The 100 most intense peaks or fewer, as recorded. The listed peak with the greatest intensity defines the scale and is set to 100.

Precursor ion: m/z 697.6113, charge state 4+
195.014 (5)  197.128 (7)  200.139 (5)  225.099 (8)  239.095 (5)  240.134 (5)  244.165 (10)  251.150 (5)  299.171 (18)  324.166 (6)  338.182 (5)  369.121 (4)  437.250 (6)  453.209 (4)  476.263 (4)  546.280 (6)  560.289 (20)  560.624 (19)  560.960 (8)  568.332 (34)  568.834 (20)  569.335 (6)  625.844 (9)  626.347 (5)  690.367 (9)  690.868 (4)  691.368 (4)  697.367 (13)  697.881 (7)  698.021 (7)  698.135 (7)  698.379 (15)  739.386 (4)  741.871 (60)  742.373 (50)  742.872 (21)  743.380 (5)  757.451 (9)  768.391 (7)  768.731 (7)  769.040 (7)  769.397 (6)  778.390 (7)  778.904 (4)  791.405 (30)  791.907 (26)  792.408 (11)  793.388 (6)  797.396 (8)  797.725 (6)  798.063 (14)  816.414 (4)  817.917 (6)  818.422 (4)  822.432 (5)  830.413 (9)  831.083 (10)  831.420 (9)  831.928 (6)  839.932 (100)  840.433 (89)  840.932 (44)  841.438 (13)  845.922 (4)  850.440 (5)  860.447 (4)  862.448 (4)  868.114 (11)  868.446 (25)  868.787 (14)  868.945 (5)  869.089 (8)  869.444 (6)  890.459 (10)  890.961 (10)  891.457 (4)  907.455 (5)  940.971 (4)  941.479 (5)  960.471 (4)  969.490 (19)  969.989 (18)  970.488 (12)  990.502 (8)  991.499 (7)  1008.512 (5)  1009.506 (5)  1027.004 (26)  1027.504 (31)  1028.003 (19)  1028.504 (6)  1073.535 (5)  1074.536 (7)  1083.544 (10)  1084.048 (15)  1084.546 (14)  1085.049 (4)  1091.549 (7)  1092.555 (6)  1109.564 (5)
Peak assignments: y15^2+ at 839.93; y15^2+ 13C at 840.43; y13^2+ at 741.87; y13^2+ 13C at 742.37; y15^2+ 13C2 at 840.93; y10^2+ at 568.33; y19^2+ 13C at 1027.50; y14^2+ at 791.41; y19^2+ at 1027.00; y14^2+ 13C at 791.91; y24^3+ 13C at 868.45; y13^2+ 13C2 at 742.87; y10^2+ 13C at 568.83; y15^3+ at 560.29; y19^2+ 13C2 at 1028.00; y15^3+ 13C at 560.62; y18^2+ at 969.49; y18^2+ 13C at 969.99; b3 at 299.17; y20^2+ 13C at 1084.05; y20^2+ 13C2 at 1084.55; y24^3+ 13C2 at 868.79; y22^3+ 13C2 at 798.06; y15^2+ 13C3 at 841.44; y18^2+ 13C2 at 970.49; y24^3+ at 868.11; y14^2+ 13C2 at 792.41; y16^2+ 13C at 890.96; y20^2+ at 1083.54; y16^2+ at 890.46; y12^2+ at 690.37; y11^2+ at 625.84; y23^3+ at 830.41; y22^3+ at 797.40; int. SH at 225.10; b10-H2O at 990.50; y15^3+ 13C2 at 560.96; y21^3+ at 768.39; b11-H2O at 1091.55; y21^3+ 13C at 768.73; b10-H2O 13C at 991.50; int. PV at 197.13; y20-H2O^2+ at 1074.54; y19^2+ 13C3 at 1028.50; b11-H2O 13C at 1092.56; y22^3+ 13C at 797.73; y10^2+ 13C2 at 569.34; int. VSH at 324.17; b11-H2O^2+ at 546.28; int. LVSH at 437.25; int. SHL at 338.18; y11^2+ 13C at 626.35; y13^2+ 13C3 at 743.38; b8 at 850.44; b9 at 907.46; b11 at 1109.56; b10 at 1008.51; int. HL at 251.15; y17^2+ 13C at 941.48; y20^2+ 13C3 at 1085.05; y16^2+ 13C2 at 891.46; int. SHLD at 453.21; y12^2+ 13C at 690.87; y17^2+ at 940.97; y12^2+ 13C2 at 691.37
Best hit: NALVSHLDGTTPVCEDIGRSLLTYGR
Reliability: 99%
Mods: none
Molecular formula: C119H195N35O40S
Bond coverage: 15 of 25
Residues whose order the peaks leave open: N1-A2, I17-R26

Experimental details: The study's record names Homo sapiens and Mus musculus. The proteins were cleaved with trypsin. Mass spectrometer: Q Exactive.